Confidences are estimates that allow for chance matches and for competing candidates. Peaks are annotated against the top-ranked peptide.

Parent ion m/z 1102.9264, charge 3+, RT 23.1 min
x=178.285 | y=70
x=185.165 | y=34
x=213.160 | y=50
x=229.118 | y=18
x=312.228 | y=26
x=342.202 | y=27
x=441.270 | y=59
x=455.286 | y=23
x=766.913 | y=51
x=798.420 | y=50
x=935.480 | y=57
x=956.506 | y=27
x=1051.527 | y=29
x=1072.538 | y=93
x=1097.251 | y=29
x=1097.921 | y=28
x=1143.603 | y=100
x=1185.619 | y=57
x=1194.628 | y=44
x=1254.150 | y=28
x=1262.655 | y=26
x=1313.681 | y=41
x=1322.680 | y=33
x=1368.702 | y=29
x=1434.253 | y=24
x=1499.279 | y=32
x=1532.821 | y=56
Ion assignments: y8 = 798.420, y9 = 935.480, y10 = 1072.538, y11 = 1185.619, y12 = 1322.680, y14 = 1532.821, y14++ = 766.913, y20++ = 1143.603, y22++ = 1262.655, b2 = 213.160, b3 = 312.228, b4 = 441.270, y22-NH3++ = 1254.150, y24-NH3++ = 1368.702, a2 = 185.165, precursor-NH3+++ = 1097.251, internal-VE = 229.118, internal-IVE = 342.202, internal-IVEL = 455.286
Rank 1: VIVELQTHTPLTQWQPLHIHHAASHVTGR [high]
PTMs: none
Chemical formula: C149H232N46O40
Monoisotopic mass: 3305.7534 Da
Mass error: +1.2 ppm
Backbone bonds with an ion: 11 of 28
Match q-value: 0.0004
Precursor neutral mass: 3305.757 Da
Order not shown by the fragments: V1-I2, L5-T7, H8-T9, P10-Q15, P16-L17, A22-R29

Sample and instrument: Sampled organism(s): Escherichia coli. Sample conditions: run type: fraction series; strain: K12; material: affinity pull-down eluate from cell lysate; genotype: SPA-tagged nusG; treatment: anti-FLAG pull-down, bait NusG; extract: sulfo-SDA crosslinked tryptic peptides, peptide size exclusion fraction; fraction: SEC fraction 06. Enzyme used for proteolysis: trypsin. Instrument | Orbitrap Fusion Lumos.